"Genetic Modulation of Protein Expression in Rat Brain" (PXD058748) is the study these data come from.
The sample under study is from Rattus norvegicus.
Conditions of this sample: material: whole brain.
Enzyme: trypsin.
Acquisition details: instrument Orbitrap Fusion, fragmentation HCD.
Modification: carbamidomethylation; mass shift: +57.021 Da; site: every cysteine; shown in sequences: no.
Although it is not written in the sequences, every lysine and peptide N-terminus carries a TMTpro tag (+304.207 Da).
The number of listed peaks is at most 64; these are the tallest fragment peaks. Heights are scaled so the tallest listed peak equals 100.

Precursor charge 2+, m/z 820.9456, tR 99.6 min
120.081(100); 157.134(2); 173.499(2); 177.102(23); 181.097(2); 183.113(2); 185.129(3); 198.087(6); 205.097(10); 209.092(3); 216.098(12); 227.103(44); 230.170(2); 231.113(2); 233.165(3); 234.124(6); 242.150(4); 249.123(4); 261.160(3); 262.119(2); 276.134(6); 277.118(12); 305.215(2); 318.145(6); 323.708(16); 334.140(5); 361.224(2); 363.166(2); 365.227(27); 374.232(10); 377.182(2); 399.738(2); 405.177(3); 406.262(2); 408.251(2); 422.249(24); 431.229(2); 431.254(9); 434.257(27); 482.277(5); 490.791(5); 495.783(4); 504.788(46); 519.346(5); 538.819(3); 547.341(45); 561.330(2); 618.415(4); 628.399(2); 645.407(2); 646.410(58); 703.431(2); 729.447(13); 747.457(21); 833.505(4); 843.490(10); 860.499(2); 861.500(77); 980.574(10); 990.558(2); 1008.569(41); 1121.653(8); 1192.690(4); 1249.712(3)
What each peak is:
ion	m/z
b1	434.257
b2	547.341
b3	646.410
b4	747.457
b5	861.500
b6	1008.569
b7	1121.653
b8	1192.690
b9	1249.712
y2-H2O	227.103
b3-H2O	628.399
b4-H2O	729.447
b5-H2O	843.490
b6-H2O	990.558
a1	406.262
a2	519.346
a3	618.415
a5	833.505
a6	980.574
internal-LA-CO	157.134
internal-GF-CO	177.102
internal-LA	185.129
internal-TN-H2O	198.087
internal-GF	205.097
internal-TN	216.098
internal-FL-CO	233.165
internal-NF-CO	234.124
internal-LAG	242.150
internal-FE-CO	249.123
internal-FL	261.160
internal-NF	262.119
internal-AGF	276.134
internal-FE	277.118
internal-GFE	334.140
internal-TNF	363.166
internal-AGFE	405.177
immonium F	120.081
intact tag	305.215
Candidate: EIVTNFLAGFEP
Assignment confidence: 99%
Not ruled out: none close
Formula: C71[13C]7H118N14[15N]2O22
Mass error: -1.0 ppm
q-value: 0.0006
Observed mass: 1639.877 Da